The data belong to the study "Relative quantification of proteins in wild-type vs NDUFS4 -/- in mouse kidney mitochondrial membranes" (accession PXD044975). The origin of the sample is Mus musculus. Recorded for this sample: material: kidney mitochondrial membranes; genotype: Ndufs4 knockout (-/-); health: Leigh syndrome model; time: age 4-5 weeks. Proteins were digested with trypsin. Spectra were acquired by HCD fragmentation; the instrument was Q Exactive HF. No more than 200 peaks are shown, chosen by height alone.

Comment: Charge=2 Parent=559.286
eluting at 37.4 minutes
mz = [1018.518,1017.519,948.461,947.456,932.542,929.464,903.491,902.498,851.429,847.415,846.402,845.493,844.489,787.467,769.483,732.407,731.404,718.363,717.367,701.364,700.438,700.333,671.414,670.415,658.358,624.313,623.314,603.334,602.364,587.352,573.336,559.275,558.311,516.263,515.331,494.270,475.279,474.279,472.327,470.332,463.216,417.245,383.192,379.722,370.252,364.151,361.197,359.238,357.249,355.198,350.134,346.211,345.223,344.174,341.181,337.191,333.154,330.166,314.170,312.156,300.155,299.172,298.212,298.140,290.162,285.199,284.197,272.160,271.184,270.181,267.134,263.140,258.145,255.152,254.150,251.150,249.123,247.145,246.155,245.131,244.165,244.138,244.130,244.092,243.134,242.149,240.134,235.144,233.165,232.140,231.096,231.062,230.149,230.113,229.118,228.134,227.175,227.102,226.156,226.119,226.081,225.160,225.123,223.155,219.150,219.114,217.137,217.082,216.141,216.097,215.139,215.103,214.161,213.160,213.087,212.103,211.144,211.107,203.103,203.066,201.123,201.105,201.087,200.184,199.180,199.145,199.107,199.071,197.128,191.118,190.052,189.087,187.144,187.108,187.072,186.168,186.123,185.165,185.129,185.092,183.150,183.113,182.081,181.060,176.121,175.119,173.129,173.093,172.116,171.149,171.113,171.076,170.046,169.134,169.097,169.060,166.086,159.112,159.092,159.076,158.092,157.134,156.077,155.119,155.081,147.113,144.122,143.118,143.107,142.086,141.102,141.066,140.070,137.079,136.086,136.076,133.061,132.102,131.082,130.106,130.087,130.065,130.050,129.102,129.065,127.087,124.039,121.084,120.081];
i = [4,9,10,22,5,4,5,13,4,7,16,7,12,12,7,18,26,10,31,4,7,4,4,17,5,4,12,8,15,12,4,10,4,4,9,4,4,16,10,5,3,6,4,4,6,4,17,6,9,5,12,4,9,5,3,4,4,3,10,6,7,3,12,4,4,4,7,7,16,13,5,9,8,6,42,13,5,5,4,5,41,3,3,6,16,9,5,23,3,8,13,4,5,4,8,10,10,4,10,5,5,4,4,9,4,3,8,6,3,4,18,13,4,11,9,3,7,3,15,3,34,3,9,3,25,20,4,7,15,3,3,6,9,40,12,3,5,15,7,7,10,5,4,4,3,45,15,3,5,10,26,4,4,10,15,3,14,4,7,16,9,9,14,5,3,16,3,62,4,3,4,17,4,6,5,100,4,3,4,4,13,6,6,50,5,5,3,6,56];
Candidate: GLTENELWR
Certainty: 0.99
Chemical formula: C49H76N14O16 | Calculated monoisotopic mass: 1116.5564 Da | Cleavages seen: 6 of 8 | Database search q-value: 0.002 | From protein: Sideroflexin-1 (Sfxn1, Q99JR1) | Protein positions: 62-70 | Taxon: Mus musculus | Precursor neutral mass: 1116.557 Da | Cleavage: one end was not made by the enzyme
Fragment annotation: 143.118 a2; 144.122 a2+i; 158.092 y1-NH3; 159.092 imm W; 171.113 b2; 172.116 b2+i; 175.119 y1; 176.121 y1+i; 244.165 a3; 254.150 b3-H2O; 255.152 b3-H2O+i; 272.160 b3; 344.174 y2-NH3; 361.197 y2; 383.192 b4-H2O; 474.279 y3; 475.279 y3+i; 700.333 y5-NH3; 717.367 y5; 846.402 y6; 947.456 y7; 948.461 y7+i